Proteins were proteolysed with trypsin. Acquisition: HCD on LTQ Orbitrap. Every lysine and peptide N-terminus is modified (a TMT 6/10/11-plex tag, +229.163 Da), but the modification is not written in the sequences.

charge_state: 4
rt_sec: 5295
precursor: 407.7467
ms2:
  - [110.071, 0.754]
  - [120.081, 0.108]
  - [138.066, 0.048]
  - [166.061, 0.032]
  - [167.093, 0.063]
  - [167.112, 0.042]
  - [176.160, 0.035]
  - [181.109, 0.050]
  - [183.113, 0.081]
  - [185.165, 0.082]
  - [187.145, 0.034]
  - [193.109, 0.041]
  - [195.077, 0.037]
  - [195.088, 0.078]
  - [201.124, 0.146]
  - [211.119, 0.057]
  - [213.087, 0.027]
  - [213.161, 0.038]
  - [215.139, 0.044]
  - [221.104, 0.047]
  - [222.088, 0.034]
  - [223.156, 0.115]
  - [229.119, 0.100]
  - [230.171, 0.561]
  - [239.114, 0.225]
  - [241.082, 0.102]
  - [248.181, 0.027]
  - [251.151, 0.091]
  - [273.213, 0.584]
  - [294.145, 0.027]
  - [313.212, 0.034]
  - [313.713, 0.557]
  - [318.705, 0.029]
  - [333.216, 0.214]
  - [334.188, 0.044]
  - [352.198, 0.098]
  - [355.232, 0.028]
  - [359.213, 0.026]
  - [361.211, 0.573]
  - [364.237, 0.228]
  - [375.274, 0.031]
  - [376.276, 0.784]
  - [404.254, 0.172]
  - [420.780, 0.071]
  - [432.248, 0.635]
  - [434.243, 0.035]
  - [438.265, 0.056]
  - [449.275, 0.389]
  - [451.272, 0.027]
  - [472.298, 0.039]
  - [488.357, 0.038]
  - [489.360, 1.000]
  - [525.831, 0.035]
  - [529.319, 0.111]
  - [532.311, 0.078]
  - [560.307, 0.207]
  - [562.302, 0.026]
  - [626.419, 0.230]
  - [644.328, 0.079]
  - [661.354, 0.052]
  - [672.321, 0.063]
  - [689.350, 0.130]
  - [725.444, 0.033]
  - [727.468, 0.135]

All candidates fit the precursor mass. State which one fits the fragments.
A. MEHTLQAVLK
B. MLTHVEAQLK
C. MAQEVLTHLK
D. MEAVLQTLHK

It's C: MAQEVLTHLK.

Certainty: confident
Interpreted peaks: 110.071 = immonium H, 185.165 = VL-CO internal, 187.145 = LT-CO internal, 201.124 = EV-CO internal, 211.119 = TH-CO internal, 213.161 = VL internal, 215.139 = LT internal, 221.104 = TH-H2O internal, 223.156 = HL-CO internal, 229.119 = EV internal, 230.171 = whole tag, 239.114 = TH internal, 251.151 = HL internal, 313.713 = y(3)^2, 333.216 = a(1), 334.188 = LTH-H2O internal, 352.198 = LTH internal, 355.232 = y(4)-H2O^2, 361.211 = b(1), 364.237 = y(4)^2, 376.276 = y(1), 404.254 = a(2), 420.780 = y(5)^2, 432.248 = b(2), 489.360 = y(2), 525.831 = y(7)-H2O^2, 532.311 = a(3), 560.307 = b(3), 626.419 = y(3), 661.354 = a(4), 672.321 = b(4)-NH3, 689.350 = b(4), 727.468 = y(4)